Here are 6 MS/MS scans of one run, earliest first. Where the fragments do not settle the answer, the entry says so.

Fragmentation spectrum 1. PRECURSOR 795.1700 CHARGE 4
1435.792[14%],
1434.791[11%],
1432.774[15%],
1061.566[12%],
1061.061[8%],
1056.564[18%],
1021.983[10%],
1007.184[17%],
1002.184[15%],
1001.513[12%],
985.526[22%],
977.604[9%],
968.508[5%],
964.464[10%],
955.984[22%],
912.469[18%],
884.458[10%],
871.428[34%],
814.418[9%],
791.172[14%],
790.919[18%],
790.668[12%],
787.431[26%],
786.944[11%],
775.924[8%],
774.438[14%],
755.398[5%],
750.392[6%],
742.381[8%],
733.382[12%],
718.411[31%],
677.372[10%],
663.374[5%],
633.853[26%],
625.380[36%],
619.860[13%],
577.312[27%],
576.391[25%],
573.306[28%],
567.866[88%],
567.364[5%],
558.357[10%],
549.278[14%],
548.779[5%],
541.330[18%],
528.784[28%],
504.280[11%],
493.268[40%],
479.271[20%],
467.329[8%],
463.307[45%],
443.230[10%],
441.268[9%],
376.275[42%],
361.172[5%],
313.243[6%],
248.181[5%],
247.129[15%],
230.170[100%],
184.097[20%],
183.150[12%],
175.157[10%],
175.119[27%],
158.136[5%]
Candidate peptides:
* (+229.16)-TARPNSEAPLSGSEDADDSNK(+229.16)LSK(+229.16) at M+1 | very high, 99%
Modified residues: a TMT 6/10/11-plex tag on the N-terminus, a TMT 6/10/11-plex tag on K21 and a TMT 6/10/11-plex tag on K24; Theoretical neutral mass: 3175.6565 Da; Protein: Eukaryotic translation initiation factor 5B (Eif5b, Q05D44); Order not shown by the fragments: T1-R3, P4-E7, G12-E14, A16-D17, S19-N20
Fragment matches:
1435.792[14%] "?",
1434.791[11%] "?",
1432.774[15%] "?",
1061.566[12%] "y16(2+) isotope",
1061.061[8%] "y16(2+)",
1056.564[18%] "b8",
1021.983[10%] "b18(2+)",
1007.184[17%] "?",
1002.184[15%] "?",
1001.513[12%] "?",
985.526[22%] "b7",
977.604[9%] "?",
968.508[5%] "b7-NH3",
964.464[10%] "b17(2+)",
955.984[22%] "y14(2+)",
912.469[18%] "y13(2+)",
884.458[10%] "?",
871.428[34%] "b15(2+)",
814.418[9%] "?",
791.172[14%] "precursor-NH3(4+) 2nd isotope",
790.919[18%] "precursor-NH3(4+) isotope",
790.668[12%] "precursor-NH3(4+)",
787.431[26%] "?",
786.944[11%] "?",
775.924[8%] "y10(2+)",
774.438[14%] "?",
755.398[5%] "?",
750.392[6%] "?",
742.381[8%] "?",
733.382[12%] "?",
718.411[31%] "y9(2+)",
677.372[10%] "b11(2+)",
663.374[5%] "?",
633.853[26%] "b10(2+)",
625.380[36%] "y7(2+)",
619.860[13%] "?",
577.312[27%] "b9(2+)",
576.391[25%] "y3",
573.306[28%] "?",
567.866[88%] "y6(2+)",
567.364[5%] "?",
558.357[10%] "b3",
549.278[14%] "?",
548.779[5%] "?",
541.330[18%] "b3-NH3",
528.784[28%] "b8(2+)",
504.280[11%] "?",
493.268[40%] "b7(2+)",
479.271[20%] "y9(3+)",
467.329[8%] "y4(2+)",
463.307[45%] "y2",
443.230[10%] "?",
441.268[9%] "?",
376.275[42%] "y1",
361.172[5%] "?",
313.243[6%] "?",
248.181[5%] "?",
247.129[15%] "?",
230.170[100%] "cleaved tag",
184.097[20%] "?",
183.150[12%] "?",
175.157[10%] "?",
175.119[27%] "?",
158.136[5%] "?"

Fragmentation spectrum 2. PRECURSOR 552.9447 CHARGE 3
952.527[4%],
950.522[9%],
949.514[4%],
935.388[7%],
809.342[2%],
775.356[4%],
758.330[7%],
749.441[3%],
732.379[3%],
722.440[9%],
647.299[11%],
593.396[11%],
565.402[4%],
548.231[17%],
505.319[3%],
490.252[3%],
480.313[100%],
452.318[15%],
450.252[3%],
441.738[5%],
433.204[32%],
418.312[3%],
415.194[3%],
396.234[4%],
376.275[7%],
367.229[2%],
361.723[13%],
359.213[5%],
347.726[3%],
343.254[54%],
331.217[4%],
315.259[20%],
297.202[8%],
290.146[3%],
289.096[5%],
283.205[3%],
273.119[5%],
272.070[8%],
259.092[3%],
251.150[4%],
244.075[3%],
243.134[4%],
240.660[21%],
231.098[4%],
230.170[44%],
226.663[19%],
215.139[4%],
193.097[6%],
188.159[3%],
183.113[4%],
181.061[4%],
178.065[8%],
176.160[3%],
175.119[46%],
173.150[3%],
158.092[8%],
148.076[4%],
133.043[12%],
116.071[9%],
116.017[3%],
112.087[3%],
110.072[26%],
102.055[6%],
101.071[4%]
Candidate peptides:
* (+229.16)-IHLEC(+57.02)QVDE(+14.02)DR | high, 90%
Modified residues: a TMT 6/10/11-plex tag on the N-terminus, carbamidomethylation on C5 and methylation on E9; Theoretical neutral mass: 1655.8140 Da; Error: -1.0 ppm; Protein: Titin (Ttn, A2ASS6); Order not shown by the fragments: none
Fragment matches:
952.527[4%] "?",
950.522[9%] "?",
949.514[4%] "?",
935.388[7%] "y7",
809.342[2%] "?",
775.356[4%] "y6",
758.330[7%] "y6-NH3",
749.441[3%] "?",
732.379[3%] "?",
722.440[9%] "b4",
647.299[11%] "y5",
593.396[11%] "b3",
565.402[4%] "a3",
548.231[17%] "y4",
505.319[3%] "?",
490.252[3%] "?",
480.313[100%] "b2",
452.318[15%] "a2",
450.252[3%] "?",
441.738[5%] "b5(2+)",
433.204[32%] "y3",
418.312[3%] "?",
415.194[3%] "y3-H2O",
396.234[4%] "?",
376.275[7%] "?",
367.229[2%] "?",
361.723[13%] "b4(2+)",
359.213[5%] "?",
347.726[3%] "?",
343.254[54%] "b1",
331.217[4%] "?",
315.259[20%] "a1",
297.202[8%] "b3(2+)",
290.146[3%] "y2",
289.096[5%] "internal-C(+57.02)Q",
283.205[3%] "?",
273.119[5%] "y2-NH3",
272.070[8%] "?",
259.092[3%] "internal-DE(+14.02)",
251.150[4%] "internal-HL",
244.075[3%] "?",
243.134[4%] "internal-LE",
240.660[21%] "b2(2+)",
231.098[4%] "internal-DE(+14.02)-CO",
230.170[44%] "cleaved tag",
226.663[19%] "?",
215.139[4%] "internal-LE-CO",
193.097[6%] "?",
188.159[3%] "?",
183.113[4%] "?",
181.061[4%] "?",
178.065[8%] "?",
176.160[3%] "?",
175.119[46%] "y1",
173.150[3%] "?",
158.092[8%] "y1-NH3",
148.076[4%] "?",
133.043[12%] "C(cam) immonium",
116.071[9%] "?",
116.017[3%] "?",
112.087[3%] "R-NH3 immonium",
110.072[26%] "H immonium",
102.055[6%] "E immonium",
101.071[4%] "Q immonium"

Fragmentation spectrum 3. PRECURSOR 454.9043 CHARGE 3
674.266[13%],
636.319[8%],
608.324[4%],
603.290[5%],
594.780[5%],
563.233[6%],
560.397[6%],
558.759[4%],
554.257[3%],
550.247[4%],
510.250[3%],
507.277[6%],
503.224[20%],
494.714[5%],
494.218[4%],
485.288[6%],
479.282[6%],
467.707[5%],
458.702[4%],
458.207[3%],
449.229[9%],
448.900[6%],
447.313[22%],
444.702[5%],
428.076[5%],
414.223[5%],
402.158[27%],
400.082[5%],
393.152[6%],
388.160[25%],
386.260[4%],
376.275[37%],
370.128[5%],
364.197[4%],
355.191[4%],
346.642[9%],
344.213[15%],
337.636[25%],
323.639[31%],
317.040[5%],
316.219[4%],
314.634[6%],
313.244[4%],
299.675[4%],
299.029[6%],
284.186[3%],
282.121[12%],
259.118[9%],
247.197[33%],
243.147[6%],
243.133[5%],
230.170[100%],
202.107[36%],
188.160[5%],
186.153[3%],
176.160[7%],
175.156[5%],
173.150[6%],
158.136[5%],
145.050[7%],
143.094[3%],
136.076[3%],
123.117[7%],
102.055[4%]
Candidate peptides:
* (+229.16)-NYEEIAK(+229.16) + a calcium ion in place of two protons (+37.947 Da) (site open) | high, 90%
Protein: Transmembrane emp24 domain-containing protein 10 (Tmed10, Q9D1D4)
Fragment matches:
674.266[13%] "b3",
636.319[8%] "?",
608.324[4%] "?",
603.290[5%] "?",
594.780[5%] "?",
563.233[6%] "?",
560.397[6%] "y3",
558.759[4%] "?",
554.257[3%] "?",
550.247[4%] "?",
510.250[3%] "y6(2+)",
507.277[6%] "b2",
503.224[20%] "?",
494.714[5%] "?",
494.218[4%] "?",
485.288[6%] "?",
479.282[6%] "a2",
467.707[5%] "?",
458.702[4%] "?",
458.207[3%] "?",
449.229[9%] "precursor-NH3(3+)",
448.900[6%] "precursor-H2O(3+)",
447.313[22%] "y2",
444.702[5%] "?",
428.076[5%] "?",
414.223[5%] "?",
402.158[27%] "?",
400.082[5%] "?",
393.152[6%] "?",
388.160[25%] "?",
386.260[4%] "?",
376.275[37%] "y1",
370.128[5%] "?",
364.197[4%] "?",
355.191[4%] "?",
346.642[9%] "?",
344.213[15%] "b1",
337.636[25%] "?",
323.639[31%] "?",
317.040[5%] "?",
316.219[4%] "a1",
314.634[6%] "?",
313.244[4%] "?",
299.675[4%] "?",
299.029[6%] "?",
284.186[3%] "?",
282.121[12%] "?",
259.118[9%] "?",
247.197[33%] "?",
243.147[6%] "?",
243.133[5%] "?",
230.170[100%] "cleaved tag",
202.107[36%] "?",
188.160[5%] "?",
186.153[3%] "?",
176.160[7%] "?",
175.156[5%] "?",
173.150[6%] "?",
158.136[5%] "?",
145.050[7%] "?",
143.094[3%] "?",
136.076[3%] "Y immonium",
123.117[7%] "?",
102.055[4%] "E immonium"

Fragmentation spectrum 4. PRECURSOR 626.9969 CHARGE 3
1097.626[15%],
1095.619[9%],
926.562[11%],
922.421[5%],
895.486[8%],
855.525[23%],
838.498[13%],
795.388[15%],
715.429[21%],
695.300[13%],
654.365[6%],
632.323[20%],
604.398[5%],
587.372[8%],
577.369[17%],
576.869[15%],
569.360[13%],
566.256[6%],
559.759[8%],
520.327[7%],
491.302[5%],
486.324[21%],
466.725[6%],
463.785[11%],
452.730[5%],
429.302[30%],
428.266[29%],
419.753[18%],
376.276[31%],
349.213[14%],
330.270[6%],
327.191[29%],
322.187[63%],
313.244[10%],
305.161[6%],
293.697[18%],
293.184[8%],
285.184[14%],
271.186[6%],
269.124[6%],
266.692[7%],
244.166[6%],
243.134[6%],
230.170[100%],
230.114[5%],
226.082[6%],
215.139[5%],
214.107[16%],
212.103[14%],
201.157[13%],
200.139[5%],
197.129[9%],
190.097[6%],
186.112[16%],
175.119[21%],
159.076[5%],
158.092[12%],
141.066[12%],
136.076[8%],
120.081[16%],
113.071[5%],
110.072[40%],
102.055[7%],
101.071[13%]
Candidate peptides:
* K(+229.16)AGTQIENIEEDFR | high, 95%
Modified residues: a TMT 6/10/11-plex tag on K1; Theoretical neutral mass: 1877.9686 Da; Error: +0.1 ppm; Order not shown by the fragments: K1-A2, I6-E7, N8-I9, E11-D12
Fragment matches:
1097.626[15%] "?",
1095.619[9%] "?",
926.562[11%] "?",
922.421[5%] "y7",
895.486[8%] "?",
855.525[23%] "?",
838.498[13%] "?",
795.388[15%] "?",
715.429[21%] "b5",
695.300[13%] "y5",
654.365[6%] "?",
632.323[20%] "?",
604.398[5%] "?",
587.372[8%] "b4",
577.369[17%] "?",
576.869[15%] "?",
569.360[13%] "b4-H2O",
566.256[6%] "y4",
559.759[8%] "?",
520.327[7%] "?",
491.302[5%] "?",
486.324[21%] "b3",
466.725[6%] "?",
463.785[11%] "?",
452.730[5%] "?",
429.302[30%] "b2",
428.266[29%] "?",
419.753[18%] "?",
376.276[31%] "?",
349.213[14%] "b5-H2O(2+)",
330.270[6%] "a1",
327.191[29%] "?",
322.187[63%] "y2",
313.244[10%] "?",
305.161[6%] "y2-NH3",
293.697[18%] "?",
293.184[8%] "?",
285.184[14%] "b4-H2O(2+)",
271.186[6%] "?",
269.124[6%] "?",
266.692[7%] "?",
244.166[6%] "?",
243.134[6%] "?",
230.170[100%] "cleaved tag",
230.114[5%] "internal-AGT",
226.082[6%] "?",
215.139[5%] "?",
214.107[16%] "?",
212.103[14%] "internal-AGT-H2O",
201.157[13%] "?",
200.139[5%] "?",
197.129[9%] "?",
190.097[6%] "?",
186.112[16%] "?",
175.119[21%] "y1",
159.076[5%] "?",
158.092[12%] "y1-NH3",
141.066[12%] "?",
136.076[8%] "?",
120.081[16%] "F immonium",
113.071[5%] "?",
110.072[40%] "?",
102.055[7%] "E immonium",
101.071[13%] "Q immonium"

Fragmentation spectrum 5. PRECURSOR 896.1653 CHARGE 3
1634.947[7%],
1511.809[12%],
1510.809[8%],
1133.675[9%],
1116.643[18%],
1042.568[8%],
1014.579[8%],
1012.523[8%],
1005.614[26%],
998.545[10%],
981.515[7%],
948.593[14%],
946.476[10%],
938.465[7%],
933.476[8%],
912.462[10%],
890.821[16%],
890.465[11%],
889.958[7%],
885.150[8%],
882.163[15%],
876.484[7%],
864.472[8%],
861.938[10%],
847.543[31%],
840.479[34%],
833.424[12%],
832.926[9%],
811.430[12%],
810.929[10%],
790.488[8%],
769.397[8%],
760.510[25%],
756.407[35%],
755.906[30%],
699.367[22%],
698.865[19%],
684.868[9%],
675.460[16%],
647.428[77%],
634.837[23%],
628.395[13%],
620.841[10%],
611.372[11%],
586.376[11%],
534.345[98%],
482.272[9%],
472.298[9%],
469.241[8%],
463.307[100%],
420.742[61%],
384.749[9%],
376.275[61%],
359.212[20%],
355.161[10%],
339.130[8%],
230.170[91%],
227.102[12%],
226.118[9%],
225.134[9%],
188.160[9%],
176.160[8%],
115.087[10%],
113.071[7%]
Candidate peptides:
* (+229.16)-ELRPDTTPEQ(+0.98)RQGTSLLASK(+229.16) | very low, 30%
* (+229.16)-ELRPDTTPEQRQGTSLLASK(+229.16) at M+1 | very low, 30%
* (+229.16)-ELRPDTTPEQRQ(+0.98)GTSLLASK(+229.16) | very low, 25%
Either deamidation, or the instrument picked a heavier isotope.
Protein: Microtubule-associated protein (Map4, A0A0G2JFH2)
Fragment matches (best match):
1634.947[7%] "?",
1511.809[12%] "?",
1510.809[8%] "?",
1133.675[9%] "y9",
1116.643[18%] "y9-NH3",
1042.568[8%] "b7",
1014.579[8%] "a7",
1012.523[8%] "?",
1005.614[26%] "y8",
998.545[10%] "?",
981.515[7%] "y16(2+)",
948.593[14%] "y7",
946.476[10%] "?",
938.465[7%] "?",
933.476[8%] "?",
912.462[10%] "?",
890.821[16%] "?",
890.465[11%] "?",
889.958[7%] "?",
885.150[8%] "?",
882.163[15%] "?",
876.484[7%] "?",
864.472[8%] "y14-H2O(2+)",
861.938[10%] "?",
847.543[31%] "y6",
840.479[34%] "b5",
833.424[12%] "b12-NH3(2+) isotope",
832.926[9%] "b12-NH3(2+)",
811.430[12%] "?",
810.929[10%] "?",
790.488[8%] "?",
769.397[8%] "?",
760.510[25%] "y5",
756.407[35%] "?",
755.906[30%] "?",
699.367[22%] "?",
698.865[19%] "?",
684.868[9%] "?",
675.460[16%] "?",
647.428[77%] "y4",
634.837[23%] "b9(2+)",
628.395[13%] "b3",
620.841[10%] "?",
611.372[11%] "b3-NH3",
586.376[11%] "?",
534.345[98%] "y3",
482.272[9%] "internal-LRPD",
472.298[9%] "b2",
469.241[8%] "?",
463.307[100%] "y2",
420.742[61%] "b5(2+)",
384.749[9%] "?",
376.275[61%] "y1",
359.212[20%] "b1",
355.161[10%] "?",
339.130[8%] "?",
230.170[91%] "cleaved tag",
227.102[12%] "internal-PE",
226.118[9%] "?",
225.134[9%] "?",
188.160[9%] "?",
176.160[8%] "?",
115.087[10%] "?",
113.071[7%] "?"

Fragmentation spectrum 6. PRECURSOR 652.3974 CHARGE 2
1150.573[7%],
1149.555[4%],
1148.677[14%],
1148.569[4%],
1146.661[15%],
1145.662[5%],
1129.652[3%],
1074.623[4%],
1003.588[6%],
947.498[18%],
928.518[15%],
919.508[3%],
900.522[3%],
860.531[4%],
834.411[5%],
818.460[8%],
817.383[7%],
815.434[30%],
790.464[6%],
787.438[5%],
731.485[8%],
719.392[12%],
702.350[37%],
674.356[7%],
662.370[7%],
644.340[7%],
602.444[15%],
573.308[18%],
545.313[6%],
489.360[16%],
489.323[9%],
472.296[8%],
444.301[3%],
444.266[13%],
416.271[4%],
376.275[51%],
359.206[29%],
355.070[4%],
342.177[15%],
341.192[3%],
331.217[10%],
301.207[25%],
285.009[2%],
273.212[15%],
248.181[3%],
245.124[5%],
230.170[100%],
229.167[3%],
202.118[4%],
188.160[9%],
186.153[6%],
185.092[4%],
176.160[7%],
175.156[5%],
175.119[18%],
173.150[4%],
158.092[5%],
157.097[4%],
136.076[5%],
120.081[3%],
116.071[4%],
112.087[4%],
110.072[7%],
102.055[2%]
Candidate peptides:
* (+229.16)-AE(+14.02)EELIK(+229.16) | high, 90%
Modified residues: a TMT 6/10/11-plex tag on the N-terminus, methylation on E2 and a TMT 6/10/11-plex tag on K7; Theoretical neutral mass: 1302.7801 Da; Error: +0.1 ppm; Order not shown by the fragments: none
Fragment matches:
1150.573[7%] "?",
1149.555[4%] "?",
1148.677[14%] "?",
1148.569[4%] "?",
1146.661[15%] "?",
1145.662[5%] "?",
1129.652[3%] "?",
1074.623[4%] "?",
1003.588[6%] "y6",
947.498[18%] "?",
928.518[15%] "b6",
919.508[3%] "?",
900.522[3%] "a6",
860.531[4%] "y5",
834.411[5%] "?",
818.460[8%] "?",
817.383[7%] "?",
815.434[30%] "b5",
790.464[6%] "?",
787.438[5%] "a5",
731.485[8%] "y4",
719.392[12%] "?",
702.350[37%] "b4",
674.356[7%] "a4",
662.370[7%] "?",
644.340[7%] "?",
602.444[15%] "y3",
573.308[18%] "b3",
545.313[6%] "a3",
489.360[16%] "y2",
489.323[9%] "?",
472.296[8%] "?",
444.301[3%] "?",
444.266[13%] "b2",
416.271[4%] "a2",
376.275[51%] "y1",
359.206[29%] "?",
355.070[4%] "?",
342.177[15%] "?",
341.192[3%] "?",
331.217[10%] "?",
301.207[25%] "b1",
285.009[2%] "?",
273.212[15%] "a1",
248.181[3%] "?",
245.124[5%] "?",
230.170[100%] "cleaved tag",
229.167[3%] "?",
202.118[4%] "?",
188.160[9%] "?",
186.153[6%] "?",
185.092[4%] "?",
176.160[7%] "?",
175.156[5%] "?",
175.119[18%] "?",
173.150[4%] "?",
158.092[5%] "?",
157.097[4%] "?",
136.076[5%] "?",
120.081[3%] "?",
116.071[4%] "?",
112.087[4%] "?",
110.072[7%] "?",
102.055[2%] "E immonium"

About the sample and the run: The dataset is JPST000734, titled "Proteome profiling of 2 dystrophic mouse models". organism=Mus musculus. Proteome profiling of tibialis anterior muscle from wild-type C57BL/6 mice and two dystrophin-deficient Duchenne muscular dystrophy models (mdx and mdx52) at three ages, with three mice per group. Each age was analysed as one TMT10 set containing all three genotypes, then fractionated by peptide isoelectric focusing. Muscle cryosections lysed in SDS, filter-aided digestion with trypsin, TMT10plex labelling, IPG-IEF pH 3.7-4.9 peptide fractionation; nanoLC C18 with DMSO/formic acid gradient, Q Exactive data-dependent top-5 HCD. Sample details: strain: C57BL/6 background; material: tibialis anterior muscle; health: mixed: healthy and Duchenne muscular dystrophy models; multiplexed genotypes: wild type, mdx, mdx52 (3 mice each); fraction: IEF fraction 50. Digestion enzyme: trypsin. How were the spectra acquired? On Q Exactive, using HCD.